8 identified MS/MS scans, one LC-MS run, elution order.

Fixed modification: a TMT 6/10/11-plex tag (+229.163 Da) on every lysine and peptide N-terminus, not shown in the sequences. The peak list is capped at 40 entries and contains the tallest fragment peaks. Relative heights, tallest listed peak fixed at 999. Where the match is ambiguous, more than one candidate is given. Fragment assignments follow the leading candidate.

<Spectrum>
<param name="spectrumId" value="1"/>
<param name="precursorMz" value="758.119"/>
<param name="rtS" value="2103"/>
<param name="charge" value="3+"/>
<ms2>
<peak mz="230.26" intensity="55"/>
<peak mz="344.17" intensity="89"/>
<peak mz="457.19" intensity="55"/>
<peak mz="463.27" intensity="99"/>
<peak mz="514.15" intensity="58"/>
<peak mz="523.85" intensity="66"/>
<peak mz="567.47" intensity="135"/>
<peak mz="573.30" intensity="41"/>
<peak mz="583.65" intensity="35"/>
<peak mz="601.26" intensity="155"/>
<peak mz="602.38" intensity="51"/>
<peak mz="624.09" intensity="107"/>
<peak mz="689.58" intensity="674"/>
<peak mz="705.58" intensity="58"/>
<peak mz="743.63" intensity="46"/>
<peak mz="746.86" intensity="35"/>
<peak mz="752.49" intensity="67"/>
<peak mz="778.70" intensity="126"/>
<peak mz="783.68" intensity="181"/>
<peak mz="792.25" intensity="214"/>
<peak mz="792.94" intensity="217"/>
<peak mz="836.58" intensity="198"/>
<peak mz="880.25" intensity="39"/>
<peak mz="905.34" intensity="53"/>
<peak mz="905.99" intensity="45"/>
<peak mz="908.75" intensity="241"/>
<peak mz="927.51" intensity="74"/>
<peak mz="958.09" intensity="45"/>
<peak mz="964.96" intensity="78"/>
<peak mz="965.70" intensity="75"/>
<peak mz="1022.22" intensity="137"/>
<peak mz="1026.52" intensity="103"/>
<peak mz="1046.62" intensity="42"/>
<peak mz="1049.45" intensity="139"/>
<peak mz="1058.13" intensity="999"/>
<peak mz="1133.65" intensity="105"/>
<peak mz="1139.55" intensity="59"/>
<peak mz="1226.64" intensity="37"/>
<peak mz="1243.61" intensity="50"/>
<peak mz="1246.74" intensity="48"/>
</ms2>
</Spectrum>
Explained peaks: b1 = 344.17 | b2 = 457.19 | y2 = 463.27 | y5(2+) = 523.85 | y6(2+) = 567.47 | a4 = 573.30 | b4 = 601.26 | b4+i = 602.38 | y7(2+) = 624.09 | y4 = 689.58 | b11-18(2+) = 783.68 | b11(2+) = 792.94 | y11(2+) = 836.58 | y12(2+) = 880.25 | b13(2+) = 905.34 | y13(2+) = 908.75 | b7 = 927.51 | y14(2+) = 964.96 | b8 = 1026.52 | y5 = 1046.62 | y6 = 1133.65 | b9 = 1139.55 | b10 = 1226.64 | y7 = 1246.74
Match: NLGSPTQVISKPESK
Confidence: firm
Other candidates: none
Formula: C92[13C]12H177N22[15N]3O30; Monoisotopic mass: 2271.3407 Da; Matched intensity: 57%; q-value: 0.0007

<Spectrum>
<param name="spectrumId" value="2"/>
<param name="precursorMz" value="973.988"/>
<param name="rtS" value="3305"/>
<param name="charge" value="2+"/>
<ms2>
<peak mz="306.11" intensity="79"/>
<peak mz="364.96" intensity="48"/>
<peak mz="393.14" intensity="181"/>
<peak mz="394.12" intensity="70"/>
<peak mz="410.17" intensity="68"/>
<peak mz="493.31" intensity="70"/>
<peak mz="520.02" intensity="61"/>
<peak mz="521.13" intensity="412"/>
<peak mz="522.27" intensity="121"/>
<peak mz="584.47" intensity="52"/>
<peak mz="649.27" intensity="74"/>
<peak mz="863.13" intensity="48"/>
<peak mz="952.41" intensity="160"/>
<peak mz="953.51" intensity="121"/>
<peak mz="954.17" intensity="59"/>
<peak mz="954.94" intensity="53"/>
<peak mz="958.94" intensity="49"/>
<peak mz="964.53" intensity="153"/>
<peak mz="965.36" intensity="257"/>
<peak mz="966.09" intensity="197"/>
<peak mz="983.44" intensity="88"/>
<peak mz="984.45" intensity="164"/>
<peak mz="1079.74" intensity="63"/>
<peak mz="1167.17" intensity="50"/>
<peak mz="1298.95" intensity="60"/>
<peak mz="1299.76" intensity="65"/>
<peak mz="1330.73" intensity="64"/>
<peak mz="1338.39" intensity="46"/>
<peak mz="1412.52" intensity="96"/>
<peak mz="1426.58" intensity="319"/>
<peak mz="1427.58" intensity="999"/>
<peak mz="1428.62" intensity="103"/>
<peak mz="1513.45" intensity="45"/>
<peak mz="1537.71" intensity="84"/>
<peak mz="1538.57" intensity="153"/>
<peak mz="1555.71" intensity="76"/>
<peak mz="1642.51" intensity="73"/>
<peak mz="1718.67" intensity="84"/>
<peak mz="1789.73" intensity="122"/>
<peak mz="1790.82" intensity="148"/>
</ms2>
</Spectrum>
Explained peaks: y2 = 306.11 | b1 = 393.14 | a2 = 493.31 | b2 = 521.13 | b2+i = 522.27 | y5 = 649.27 | y8 = 964.53 | b6-18 = 965.36 | b6 = 983.44 | y12 = 1426.58 | y13-17 = 1537.71
Match: YQPSYDTTILTEMR
Confidence: firm
Other candidates: none
Formula: C83[13C]4H136N19[15N]O28S; Monoisotopic mass: 1945.9658 Da; Matched intensity: 35%; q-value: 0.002

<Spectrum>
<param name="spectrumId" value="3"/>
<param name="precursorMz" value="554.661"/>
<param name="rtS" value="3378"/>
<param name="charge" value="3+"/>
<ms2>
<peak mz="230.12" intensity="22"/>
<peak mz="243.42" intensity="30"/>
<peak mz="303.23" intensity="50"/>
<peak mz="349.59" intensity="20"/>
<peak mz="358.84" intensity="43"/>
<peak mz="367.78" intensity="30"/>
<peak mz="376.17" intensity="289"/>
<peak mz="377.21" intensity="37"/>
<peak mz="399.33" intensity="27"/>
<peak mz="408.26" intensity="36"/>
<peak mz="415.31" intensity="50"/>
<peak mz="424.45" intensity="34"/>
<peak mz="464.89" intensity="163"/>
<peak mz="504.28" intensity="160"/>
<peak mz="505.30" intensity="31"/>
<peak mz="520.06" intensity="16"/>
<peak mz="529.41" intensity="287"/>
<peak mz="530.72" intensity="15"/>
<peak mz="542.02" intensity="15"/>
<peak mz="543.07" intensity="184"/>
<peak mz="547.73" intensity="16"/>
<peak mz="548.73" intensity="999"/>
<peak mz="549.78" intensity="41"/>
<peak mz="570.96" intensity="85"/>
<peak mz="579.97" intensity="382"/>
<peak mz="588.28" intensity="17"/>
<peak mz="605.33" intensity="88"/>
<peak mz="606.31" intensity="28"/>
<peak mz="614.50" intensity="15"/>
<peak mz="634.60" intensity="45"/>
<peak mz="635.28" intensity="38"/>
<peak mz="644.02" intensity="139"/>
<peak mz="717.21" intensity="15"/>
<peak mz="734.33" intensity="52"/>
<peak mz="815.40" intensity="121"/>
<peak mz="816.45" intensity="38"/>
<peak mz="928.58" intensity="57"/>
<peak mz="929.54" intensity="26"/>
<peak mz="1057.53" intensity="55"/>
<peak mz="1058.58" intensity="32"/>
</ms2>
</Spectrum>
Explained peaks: y3(2+) = 303.23 | y4(2+) = 367.78 | y1 = 376.17 | y1+i = 377.21 | b5-18(2+) = 399.33 | b5(2+) = 408.26 | y5-18(2+) = 415.31 | y5(2+) = 424.45 | b6(2+) = 464.89 | y2 = 504.28 | y2+i = 505.30 | b7(2+) = 529.41 | precursor-18(3+) = 548.73 | b8-18(2+) = 570.96 | b8(2+) = 579.97 | y3 = 605.33 | y3+i = 606.31 | b9(2+) = 644.02 | y4 = 734.33 | b5 = 815.40 | b5+i = 816.45 | b6 = 928.58 | b6+i = 929.54 | b7 = 1057.53 | b7+i = 1058.58
Match: ELETILETQK
Confidence: firm
Other candidates: none
Formula: C68[13C]8H130N14[15N]2O24; Monoisotopic mass: 1660.9653 Da; Matched intensity: 86%; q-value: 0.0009

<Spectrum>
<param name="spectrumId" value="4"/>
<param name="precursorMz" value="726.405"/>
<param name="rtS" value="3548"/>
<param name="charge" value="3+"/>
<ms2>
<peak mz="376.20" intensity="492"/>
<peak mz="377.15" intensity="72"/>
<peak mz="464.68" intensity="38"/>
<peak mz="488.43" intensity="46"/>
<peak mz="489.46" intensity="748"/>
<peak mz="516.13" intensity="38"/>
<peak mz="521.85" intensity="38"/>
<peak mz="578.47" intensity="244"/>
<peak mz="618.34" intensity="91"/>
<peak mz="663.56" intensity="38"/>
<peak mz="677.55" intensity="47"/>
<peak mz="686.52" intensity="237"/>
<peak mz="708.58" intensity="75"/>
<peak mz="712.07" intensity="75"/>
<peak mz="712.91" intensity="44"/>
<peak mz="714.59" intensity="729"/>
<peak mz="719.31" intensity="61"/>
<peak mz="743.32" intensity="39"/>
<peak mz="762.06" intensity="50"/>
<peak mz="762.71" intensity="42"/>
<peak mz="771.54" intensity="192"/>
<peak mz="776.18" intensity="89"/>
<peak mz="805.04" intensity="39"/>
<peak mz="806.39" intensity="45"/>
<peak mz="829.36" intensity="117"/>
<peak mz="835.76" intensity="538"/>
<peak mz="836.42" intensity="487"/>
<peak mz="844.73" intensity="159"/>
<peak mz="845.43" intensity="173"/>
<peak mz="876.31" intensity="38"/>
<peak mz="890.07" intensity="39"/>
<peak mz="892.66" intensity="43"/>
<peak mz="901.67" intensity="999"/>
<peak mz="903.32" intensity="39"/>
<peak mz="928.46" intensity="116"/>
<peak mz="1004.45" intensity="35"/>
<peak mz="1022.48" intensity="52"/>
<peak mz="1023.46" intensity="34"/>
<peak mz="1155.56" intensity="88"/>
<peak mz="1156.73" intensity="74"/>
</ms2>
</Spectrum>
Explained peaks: y1 = 376.20 | y1+i = 377.15 | y2 = 489.46 | b8(2+) = 521.85 | b9(2+) = 578.47 | y3 = 618.34 | b11(2+) = 686.52 | y4 = 719.31 | b13-18(2+) = 771.54 | y5 = 806.39 | b6 = 829.36 | b14-18(2+) = 835.76 | b14(2+) = 844.73 | b15(2+) = 901.67 | b7 = 928.46 | y7-18 = 1004.45 | y7 = 1022.48 | y7+i = 1023.46 | b9 = 1155.56 | b9+i = 1156.73
Match: DLNASVVNIDTSTEIK
Confidence: firm
Other candidates: none
Formula: C88[13C]8H163N21[15N]2O33; Monoisotopic mass: 2176.1993 Da; Matched intensity: 67%; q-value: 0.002

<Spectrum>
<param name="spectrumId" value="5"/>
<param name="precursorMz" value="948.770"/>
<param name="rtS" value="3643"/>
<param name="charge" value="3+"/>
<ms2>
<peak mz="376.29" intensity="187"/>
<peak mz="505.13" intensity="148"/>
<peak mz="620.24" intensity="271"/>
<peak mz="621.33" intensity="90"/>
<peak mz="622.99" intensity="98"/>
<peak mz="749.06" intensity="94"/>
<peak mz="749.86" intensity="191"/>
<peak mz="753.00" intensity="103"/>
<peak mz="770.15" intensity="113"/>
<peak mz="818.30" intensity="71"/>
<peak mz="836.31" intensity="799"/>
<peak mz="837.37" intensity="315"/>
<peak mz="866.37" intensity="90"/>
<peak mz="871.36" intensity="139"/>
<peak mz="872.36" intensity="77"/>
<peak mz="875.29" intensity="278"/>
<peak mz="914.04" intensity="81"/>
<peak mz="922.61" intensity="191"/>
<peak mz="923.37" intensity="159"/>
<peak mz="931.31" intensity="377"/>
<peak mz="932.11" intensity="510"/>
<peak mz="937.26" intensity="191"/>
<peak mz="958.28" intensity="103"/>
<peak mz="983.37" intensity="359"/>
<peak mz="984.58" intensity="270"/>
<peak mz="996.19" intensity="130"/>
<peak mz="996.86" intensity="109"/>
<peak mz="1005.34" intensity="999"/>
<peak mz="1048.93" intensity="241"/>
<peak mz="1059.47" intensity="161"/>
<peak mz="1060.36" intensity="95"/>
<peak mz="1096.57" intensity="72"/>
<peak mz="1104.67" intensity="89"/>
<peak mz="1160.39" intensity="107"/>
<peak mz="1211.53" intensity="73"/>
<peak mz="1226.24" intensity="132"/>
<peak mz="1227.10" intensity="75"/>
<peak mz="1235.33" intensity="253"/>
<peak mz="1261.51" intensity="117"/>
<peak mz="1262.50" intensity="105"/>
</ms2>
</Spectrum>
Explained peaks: y1 = 376.29 | y2 = 505.13 | y3 = 620.24 | y3+i = 621.33 | y4 = 749.06 | b11(2+) = 753.00 | b4 = 770.15 | y5-18 = 818.30 | y5 = 836.31 | y5+i = 837.37 | b5 = 871.36 | b5+i = 872.36 | b13(2+) = 875.29 | b14-18(2+) = 922.61 | b14(2+) = 931.31 | b6 = 958.28 | y6 = 983.37 | b15(2+) = 1005.34 | b16(2+) = 1048.93 | b7 = 1059.47 | b7+i = 1060.36 | y7 = 1096.57 | b8 = 1160.39 | y8 = 1211.53 | b19(2+) = 1235.33 | b9 = 1261.51 | b9+i = 1262.50
Match: DYDFTSTTTNEEDLFSEDEK
Confidence: firm
Other candidates: none
Formula: C117[13C]8H184N24[15N]2O49; Monoisotopic mass: 2843.2915 Da; Matched intensity: 74%; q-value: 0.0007

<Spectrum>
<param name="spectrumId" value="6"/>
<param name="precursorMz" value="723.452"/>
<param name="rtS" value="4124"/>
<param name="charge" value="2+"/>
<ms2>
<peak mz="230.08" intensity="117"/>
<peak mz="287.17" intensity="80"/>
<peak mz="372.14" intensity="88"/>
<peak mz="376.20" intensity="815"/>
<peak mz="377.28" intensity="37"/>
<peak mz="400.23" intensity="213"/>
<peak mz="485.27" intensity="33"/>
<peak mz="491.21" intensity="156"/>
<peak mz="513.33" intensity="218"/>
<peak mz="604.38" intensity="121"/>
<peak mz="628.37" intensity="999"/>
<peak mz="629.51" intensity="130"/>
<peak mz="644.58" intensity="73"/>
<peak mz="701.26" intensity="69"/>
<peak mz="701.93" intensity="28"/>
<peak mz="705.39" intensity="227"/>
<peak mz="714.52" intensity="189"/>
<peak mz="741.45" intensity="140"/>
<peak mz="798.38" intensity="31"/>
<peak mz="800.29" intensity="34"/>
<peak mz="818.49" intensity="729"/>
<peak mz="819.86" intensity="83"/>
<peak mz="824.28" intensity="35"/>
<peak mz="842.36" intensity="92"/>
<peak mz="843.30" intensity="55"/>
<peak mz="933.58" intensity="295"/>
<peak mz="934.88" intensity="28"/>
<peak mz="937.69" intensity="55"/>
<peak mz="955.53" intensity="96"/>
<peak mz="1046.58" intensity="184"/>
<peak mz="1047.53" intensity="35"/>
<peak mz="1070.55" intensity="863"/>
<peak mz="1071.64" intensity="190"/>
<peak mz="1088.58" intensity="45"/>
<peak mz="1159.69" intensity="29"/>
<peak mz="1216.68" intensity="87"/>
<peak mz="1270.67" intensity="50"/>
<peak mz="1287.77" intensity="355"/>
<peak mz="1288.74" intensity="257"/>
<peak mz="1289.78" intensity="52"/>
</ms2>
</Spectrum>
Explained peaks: b1 = 287.17 | a2 = 372.14 | y1 = 376.20 | y1+i = 377.28 | b2 = 400.23 | a3 = 485.27 | y2 = 491.21 | b3 = 513.33 | y3 = 604.38 | b4 = 628.37 | b4+i = 629.51 | y4 = 705.39 | precursor-18(2+) = 714.52 | b5 = 741.45 | y5 = 818.49 | b6 = 842.36 | b6+i = 843.30 | y6 = 933.58 | b7-18 = 937.69 | b7 = 955.53 | y7 = 1046.58 | y7+i = 1047.53 | b8 = 1070.55 | b8+i = 1071.64 | y8 = 1159.69
Match: GLIDLTLDK
Confidence: firm
Other candidates: none
Formula: C60[13C]8H118N12[15N]2O19; Monoisotopic mass: 1444.8907 Da; Matched intensity: 82%; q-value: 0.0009

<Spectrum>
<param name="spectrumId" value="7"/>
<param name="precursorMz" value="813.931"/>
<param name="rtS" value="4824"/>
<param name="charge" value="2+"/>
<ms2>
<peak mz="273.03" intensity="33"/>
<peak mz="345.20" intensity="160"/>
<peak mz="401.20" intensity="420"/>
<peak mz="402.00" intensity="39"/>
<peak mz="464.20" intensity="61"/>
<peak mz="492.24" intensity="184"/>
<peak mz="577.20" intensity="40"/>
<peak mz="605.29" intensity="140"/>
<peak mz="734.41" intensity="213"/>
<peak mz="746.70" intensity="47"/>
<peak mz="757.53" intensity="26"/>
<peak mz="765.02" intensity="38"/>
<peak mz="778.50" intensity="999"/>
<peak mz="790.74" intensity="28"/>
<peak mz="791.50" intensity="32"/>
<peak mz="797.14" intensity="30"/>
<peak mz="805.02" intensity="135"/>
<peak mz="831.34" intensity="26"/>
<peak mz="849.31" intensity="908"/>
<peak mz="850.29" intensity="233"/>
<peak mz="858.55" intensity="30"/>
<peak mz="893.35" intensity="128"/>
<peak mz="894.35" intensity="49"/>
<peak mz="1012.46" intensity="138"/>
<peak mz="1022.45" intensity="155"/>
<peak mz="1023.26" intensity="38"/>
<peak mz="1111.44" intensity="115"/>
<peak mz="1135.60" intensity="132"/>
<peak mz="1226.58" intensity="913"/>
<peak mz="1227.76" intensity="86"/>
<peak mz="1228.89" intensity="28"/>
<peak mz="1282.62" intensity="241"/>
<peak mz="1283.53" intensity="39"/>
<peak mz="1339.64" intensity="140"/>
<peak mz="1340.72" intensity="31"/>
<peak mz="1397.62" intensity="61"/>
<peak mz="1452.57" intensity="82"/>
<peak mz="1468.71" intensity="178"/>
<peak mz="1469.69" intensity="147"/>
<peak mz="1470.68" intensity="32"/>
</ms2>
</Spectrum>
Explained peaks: b1 = 345.20 | y3 = 401.20 | y3+i = 402.00 | a2 = 464.20 | b2 = 492.24 | a3 = 577.20 | b3 = 605.29 | b4 = 734.41 | y6 = 778.50 | precursor-18(2+) = 805.02 | b5-18 = 831.34 | b5 = 849.31 | b5+i = 850.29 | y7 = 893.35 | y7+i = 894.35 | b6 = 1012.46 | y8 = 1022.45 | y8+i = 1023.26 | b7 = 1111.44 | y9 = 1135.60 | b8 = 1226.58 | b8+i = 1227.76 | y10 = 1282.62 | y10+i = 1283.53 | b9 = 1339.64 | b9+i = 1340.72 | b10 = 1452.57
Match: DFIEDYVDILR
Confidence: firm
Other candidates: none
Formula: C72[13C]4H116N15[15N]O23; Monoisotopic mass: 1625.8504 Da; Matched intensity: 89%; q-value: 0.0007

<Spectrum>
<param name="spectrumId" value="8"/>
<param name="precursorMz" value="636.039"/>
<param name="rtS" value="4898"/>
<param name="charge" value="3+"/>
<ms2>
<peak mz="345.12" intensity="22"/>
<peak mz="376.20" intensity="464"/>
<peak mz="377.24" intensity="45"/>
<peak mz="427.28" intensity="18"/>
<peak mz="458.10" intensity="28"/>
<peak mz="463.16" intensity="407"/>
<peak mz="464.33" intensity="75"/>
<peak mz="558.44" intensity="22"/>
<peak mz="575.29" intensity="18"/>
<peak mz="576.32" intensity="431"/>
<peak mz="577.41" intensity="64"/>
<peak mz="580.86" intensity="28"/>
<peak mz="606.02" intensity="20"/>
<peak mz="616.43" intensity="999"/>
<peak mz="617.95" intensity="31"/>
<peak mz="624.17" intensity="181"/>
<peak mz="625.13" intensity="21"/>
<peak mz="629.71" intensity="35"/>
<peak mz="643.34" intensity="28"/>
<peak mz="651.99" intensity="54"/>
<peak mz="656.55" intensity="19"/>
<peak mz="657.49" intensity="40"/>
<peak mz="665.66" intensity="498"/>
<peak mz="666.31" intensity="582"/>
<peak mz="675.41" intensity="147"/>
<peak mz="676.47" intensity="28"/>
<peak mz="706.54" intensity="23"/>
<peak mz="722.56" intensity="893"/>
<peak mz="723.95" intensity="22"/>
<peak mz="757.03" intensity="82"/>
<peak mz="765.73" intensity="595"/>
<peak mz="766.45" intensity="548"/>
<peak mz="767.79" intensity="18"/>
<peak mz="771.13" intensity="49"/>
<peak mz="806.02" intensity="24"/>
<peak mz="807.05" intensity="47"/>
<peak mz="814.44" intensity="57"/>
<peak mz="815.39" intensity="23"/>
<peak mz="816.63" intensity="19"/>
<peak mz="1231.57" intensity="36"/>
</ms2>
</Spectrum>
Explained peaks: y1 = 376.20 | y1+i = 377.24 | y2 = 463.16 | y2+i = 464.33 | y3 = 576.32 | y3+i = 577.41 | b8(2+) = 580.86 | b9(2+) = 616.43 | b10(2+) = 666.31 | y4 = 675.41 | y4+i = 676.47 | b11(2+) = 722.56 | b12-18(2+) = 757.03 | b12(2+) = 765.73 | b9 = 1231.57
Match: ALLQEFDNAVLSK
Confidence: good
Other candidates: none
Formula: C81[13C]8H146N18[15N]2O25; Monoisotopic mass: 1905.0977 Da; Matched intensity: 72%; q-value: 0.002

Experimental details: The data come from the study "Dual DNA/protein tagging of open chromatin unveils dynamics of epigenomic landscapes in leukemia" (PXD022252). Sample: Homo sapiens. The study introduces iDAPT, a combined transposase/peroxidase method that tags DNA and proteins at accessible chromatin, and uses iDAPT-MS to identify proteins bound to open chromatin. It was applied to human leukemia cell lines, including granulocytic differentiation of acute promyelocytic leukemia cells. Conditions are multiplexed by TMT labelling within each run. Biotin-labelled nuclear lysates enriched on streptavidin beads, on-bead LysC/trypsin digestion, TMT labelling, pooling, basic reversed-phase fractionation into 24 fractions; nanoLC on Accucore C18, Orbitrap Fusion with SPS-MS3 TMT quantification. Recorded for this sample: material: nuclear lysate; extract: streptavidin enrichment of biotin-tagged chromatin proteins. The proteins had been digested by trypsin. Acquisition: CID on LTQ Orbitrap. The fragment scans are low resolution (about ±0.5 m/z).